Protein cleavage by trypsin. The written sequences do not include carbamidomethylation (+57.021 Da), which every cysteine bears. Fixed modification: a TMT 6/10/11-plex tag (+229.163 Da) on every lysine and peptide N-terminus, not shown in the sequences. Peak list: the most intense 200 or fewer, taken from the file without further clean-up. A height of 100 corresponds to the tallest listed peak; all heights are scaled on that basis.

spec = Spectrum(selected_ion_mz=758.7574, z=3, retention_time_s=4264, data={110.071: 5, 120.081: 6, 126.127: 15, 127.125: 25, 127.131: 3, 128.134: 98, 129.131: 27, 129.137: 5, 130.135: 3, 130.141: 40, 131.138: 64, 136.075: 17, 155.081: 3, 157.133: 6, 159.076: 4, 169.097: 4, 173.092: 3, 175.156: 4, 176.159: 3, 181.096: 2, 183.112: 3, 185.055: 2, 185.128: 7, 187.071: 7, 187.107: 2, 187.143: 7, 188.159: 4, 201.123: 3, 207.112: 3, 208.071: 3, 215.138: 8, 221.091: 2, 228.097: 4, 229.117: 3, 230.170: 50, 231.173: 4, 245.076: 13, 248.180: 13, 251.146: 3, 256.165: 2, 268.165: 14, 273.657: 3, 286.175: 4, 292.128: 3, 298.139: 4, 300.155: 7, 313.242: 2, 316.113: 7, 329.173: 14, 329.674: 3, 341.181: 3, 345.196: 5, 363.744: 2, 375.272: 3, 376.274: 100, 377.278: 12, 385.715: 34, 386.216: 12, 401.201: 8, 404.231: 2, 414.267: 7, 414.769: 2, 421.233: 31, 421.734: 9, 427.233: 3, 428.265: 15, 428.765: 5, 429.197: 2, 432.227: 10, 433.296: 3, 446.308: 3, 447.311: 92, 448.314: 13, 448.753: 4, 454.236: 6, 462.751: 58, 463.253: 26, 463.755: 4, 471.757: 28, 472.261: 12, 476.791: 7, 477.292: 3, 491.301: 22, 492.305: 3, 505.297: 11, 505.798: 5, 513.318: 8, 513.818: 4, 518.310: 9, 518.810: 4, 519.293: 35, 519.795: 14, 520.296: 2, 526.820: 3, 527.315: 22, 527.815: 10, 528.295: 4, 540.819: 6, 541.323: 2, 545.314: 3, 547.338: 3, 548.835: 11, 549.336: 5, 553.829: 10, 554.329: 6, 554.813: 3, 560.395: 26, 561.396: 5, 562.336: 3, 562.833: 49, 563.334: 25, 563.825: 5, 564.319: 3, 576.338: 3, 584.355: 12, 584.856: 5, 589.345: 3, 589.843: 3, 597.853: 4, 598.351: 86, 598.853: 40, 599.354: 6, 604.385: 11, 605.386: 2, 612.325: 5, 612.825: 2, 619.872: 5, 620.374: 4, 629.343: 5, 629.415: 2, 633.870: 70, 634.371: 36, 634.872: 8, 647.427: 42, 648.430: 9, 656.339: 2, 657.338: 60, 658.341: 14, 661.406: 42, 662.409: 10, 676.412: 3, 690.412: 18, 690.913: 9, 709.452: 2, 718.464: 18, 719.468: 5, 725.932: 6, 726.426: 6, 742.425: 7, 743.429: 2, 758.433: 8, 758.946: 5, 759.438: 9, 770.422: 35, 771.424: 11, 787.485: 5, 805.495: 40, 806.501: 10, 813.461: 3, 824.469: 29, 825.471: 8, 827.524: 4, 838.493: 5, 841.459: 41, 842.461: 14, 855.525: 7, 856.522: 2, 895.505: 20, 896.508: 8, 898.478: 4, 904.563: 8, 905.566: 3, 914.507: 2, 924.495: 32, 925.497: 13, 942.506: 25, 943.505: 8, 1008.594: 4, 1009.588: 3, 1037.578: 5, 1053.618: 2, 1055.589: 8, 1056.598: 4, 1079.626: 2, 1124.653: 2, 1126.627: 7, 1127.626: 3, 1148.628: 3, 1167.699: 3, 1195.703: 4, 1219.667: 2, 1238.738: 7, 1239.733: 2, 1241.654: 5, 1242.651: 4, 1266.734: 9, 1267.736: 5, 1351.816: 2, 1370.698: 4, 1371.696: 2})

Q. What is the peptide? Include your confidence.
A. DSPQLATLADEVSASLAK
Match probability: 99%

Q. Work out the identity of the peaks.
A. y1+ (376.27), y2+ (447.31), y3+ (560.40), y4+ (647.43), y5+ (718.46), y6+ (805.50), y7+ (904.56), y9+ (1148.63), y10+ (1219.67), b1+ (345.20), b2+ (432.23), b4+ (657.34), b5+ (770.42), b6+ (841.46), b7+ (942.51), b8+ (1055.59), b9+ (1126.63), b10+ (1241.65), b11+ (1370.70), y4-H2O+ (629.42), y6-H2O+ (787.49), b7-H2O+ (924.50), b8-H2O+ (1037.58), a2+ (404.23), a4+ (629.34), a5+ (742.43), a6+ (813.46), a7+ (914.51), internal LAT-H2O (268.17), internal LAT (286.18), internal LAD (300.16), internal ADE (316.11), internal TLAD (401.20), internal LADE (429.20), tag ion (230.17), reporter (126.13), reporter (127.13), reporter (127.13), reporter (128.13), reporter (129.13), reporter (129.14), reporter (130.14), reporter (130.14), reporter (131.14), tag ion M+1 (231.17), y1+ M+1 (377.28), y2+ M+1 (448.31), y3+ M+1 (561.40), y4+ M+1 (648.43), b4+ M+1 (658.34), y5+ M+1 (719.47), a5+ M+1 (743.43), b5+ M+1 (771.42), y6+ M+1 (806.50), b6+ M+1 (842.46), y7+ M+1 (905.57), b7-H2O+ M+1 (925.50), b7+ M+1 (943.51), b8+ M+1 (1056.60), b9+ M+1 (1127.63), b10+ M+1 (1242.65), b11+ M+1 (1371.70)

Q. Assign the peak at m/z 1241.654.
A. Peak m/z 1241.654 -> b10+: the first 10 residues (DSPQLATLAD), charge 1+.